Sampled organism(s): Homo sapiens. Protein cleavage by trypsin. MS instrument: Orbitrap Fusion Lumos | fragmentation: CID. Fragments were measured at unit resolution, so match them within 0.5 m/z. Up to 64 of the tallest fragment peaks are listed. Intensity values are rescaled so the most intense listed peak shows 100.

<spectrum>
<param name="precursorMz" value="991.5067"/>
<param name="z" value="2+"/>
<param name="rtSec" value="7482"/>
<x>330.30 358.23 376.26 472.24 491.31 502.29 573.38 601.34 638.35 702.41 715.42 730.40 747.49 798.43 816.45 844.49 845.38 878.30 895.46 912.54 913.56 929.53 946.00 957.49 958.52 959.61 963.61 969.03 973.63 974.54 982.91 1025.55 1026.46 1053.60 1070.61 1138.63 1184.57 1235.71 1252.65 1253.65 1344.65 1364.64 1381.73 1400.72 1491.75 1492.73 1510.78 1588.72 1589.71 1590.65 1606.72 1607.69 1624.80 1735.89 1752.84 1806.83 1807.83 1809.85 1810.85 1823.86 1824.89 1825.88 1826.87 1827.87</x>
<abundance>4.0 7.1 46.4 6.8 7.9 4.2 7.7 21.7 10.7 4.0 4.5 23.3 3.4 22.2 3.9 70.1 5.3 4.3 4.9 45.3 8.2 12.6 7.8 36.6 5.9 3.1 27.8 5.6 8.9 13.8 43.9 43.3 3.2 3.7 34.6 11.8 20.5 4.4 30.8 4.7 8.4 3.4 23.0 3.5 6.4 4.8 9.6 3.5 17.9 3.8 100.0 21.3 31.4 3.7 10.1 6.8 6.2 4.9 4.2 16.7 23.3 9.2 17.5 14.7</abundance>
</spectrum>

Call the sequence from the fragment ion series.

The precursor, m/z 991.5067 with charge state 2+, has neutral mass 1980.999 Da.

y-ion series, C-terminus onward, starting at 19.018 (water plus a proton):
y1 376.26: +357.24 = K(+229.16)
y2 491.31: +115.05 = D
y3 638.35: +147.04 = F
y4 798.43: +160.08 = C(+57.02)
y5 912.54: +114.11 = N
y6 1025.55: +113.01 = L/I
y7 1138.63: +113.08 = L/I
y8 1252.65: +114.02 = N
y9 1381.73: +129.08 = E
y10 1510.78: +129.05 = E
y11 1624.80: +114.02 = N
Whole peptide (MH+) minus the last y ion: 357.21 = Q with the terminal +229.16

b series, N-terminal residue first, counted from a proton (1.007):
b1 358.23: +357.22 = Q with the terminal +229.16
b2 472.24: +114.01 = N
b3 601.34: +129.10 = E
b4 730.40: +129.06 = E
b5 844.49: +114.09 = N
b6 957.49: +113.00 = L/I
b7 1070.61: +113.12 = L/I
b8 1184.57: +113.96 = N
b9 1344.65: +160.08 = C(+57.02)
b10 1491.75: +147.10 = F
b11 1606.72: +114.97 = D
What remains between the final b ion and the whole peptide (MH+, less water)? 357.28 = K(+229.16)

It matches (tmt)-QNEENILNC(cam)FDK(tmt), which is 1980.998 Da by calculation. These steps cannot tell L from I.

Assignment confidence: near certain, 99%
Fragment matches: 376.26 -> y1, 491.31 -> y2, 638.35 -> y3, 798.43 -> y4, 912.54 -> y5, 1025.55 -> y6, 1138.63 -> y7, 1252.65 -> y8, 1381.73 -> y9, 1510.78 -> y10, 1624.80 -> y11, 358.23 -> b1, 472.24 -> b2, 601.34 -> b3, 730.40 -> b4, 844.49 -> b5, 957.49 -> b6, 1070.61 -> b7, 1184.57 -> b8, 1344.65 -> b9, 1491.75 -> b10, 1606.72 -> b11, 895.46 -> y5-NH3, 1235.71 -> y8-NH3, 1364.64 -> y9-NH3, 1053.60 -> b7-NH3, 1588.72 -> b11-H2O, 1589.71 -> b11-NH3, 330.30 -> a1, 573.38 -> a3, 702.41 -> a4, 816.45 -> a5, 929.53 -> a6, 982.91 -> p-H2O++, 845.38 -> b5 isotope, 913.56 -> y5 isotope, 958.52 -> b6 isotope, 1026.46 -> y6 isotope, 1253.65 -> y8 isotope, 1590.65 -> b11-NH3 isotope, 1607.69 -> b11 isotope